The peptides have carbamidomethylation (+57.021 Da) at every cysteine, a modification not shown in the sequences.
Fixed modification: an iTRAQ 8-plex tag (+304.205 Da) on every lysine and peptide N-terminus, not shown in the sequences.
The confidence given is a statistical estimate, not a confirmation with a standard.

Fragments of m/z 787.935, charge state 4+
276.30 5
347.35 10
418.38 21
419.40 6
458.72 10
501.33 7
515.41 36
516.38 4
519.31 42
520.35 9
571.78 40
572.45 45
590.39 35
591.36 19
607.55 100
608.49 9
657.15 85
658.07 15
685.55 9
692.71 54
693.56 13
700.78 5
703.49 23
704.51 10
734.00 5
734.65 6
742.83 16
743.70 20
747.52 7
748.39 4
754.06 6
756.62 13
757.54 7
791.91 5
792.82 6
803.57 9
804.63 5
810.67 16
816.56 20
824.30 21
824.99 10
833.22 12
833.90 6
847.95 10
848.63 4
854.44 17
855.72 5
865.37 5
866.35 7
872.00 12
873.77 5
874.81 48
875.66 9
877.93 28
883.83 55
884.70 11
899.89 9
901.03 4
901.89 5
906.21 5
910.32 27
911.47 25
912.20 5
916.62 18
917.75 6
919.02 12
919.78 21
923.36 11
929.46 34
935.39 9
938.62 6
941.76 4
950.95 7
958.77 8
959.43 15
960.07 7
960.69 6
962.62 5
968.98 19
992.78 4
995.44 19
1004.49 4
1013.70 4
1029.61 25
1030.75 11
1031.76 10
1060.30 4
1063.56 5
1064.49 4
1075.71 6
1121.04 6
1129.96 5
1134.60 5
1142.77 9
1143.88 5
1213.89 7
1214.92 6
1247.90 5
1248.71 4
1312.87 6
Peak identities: y2+ = 276.30, y3+ = 347.35, y5+ = 519.31, y6+ = 590.39, y7+ = 703.49, y16++ = 833.22, y17++ = 883.83, y18++ = 919.02, y19++ = 968.98, b5+ = 803.57, b6+ = 916.62, b7+ = 1029.61, b7++ = 515.41, b8+ = 1142.77, b9+ = 1213.89, b9++ = 607.55, b10+ = 1312.87, b10++ = 657.15, y5-H2O+ = 501.33, y7-H2O+ = 685.55, y11-H2O+ = 1013.70, b1+ or y4+ = 418.38, y5+ isotope = 520.35, y7+ isotope = 704.51, b5+ isotope = 804.63, b6+ isotope = 917.75, b7+ isotope = 1030.75, b8+ isotope = 1143.88
Candidate: IAAQDLLLAVATDFQNESAVALATAATR
Estimated probability: 99%
Not ruled out: none in contention
Modifications: only the fixed ones
Elemental formula: C131[13C]7H230N37[15N]O45
Calculated mass: 3147.7082 Da
Explained intensity: 41%
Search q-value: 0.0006
Measured neutral mass: 3147.711 Da
Order taken from the database: I1-D5, D13-A21, T24-A25, T27-R28

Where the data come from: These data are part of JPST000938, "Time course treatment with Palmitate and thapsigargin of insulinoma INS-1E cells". This one is from Rattus rattus. Sample details: material: INS-1E insulinoma cells; strain: INS-1E. Cleaved with trypsin. Peptides were fragmented with CID and the spectra were recorded on LTQ Orbitrap Velos. Fragment tolerance: 0.5 m/z.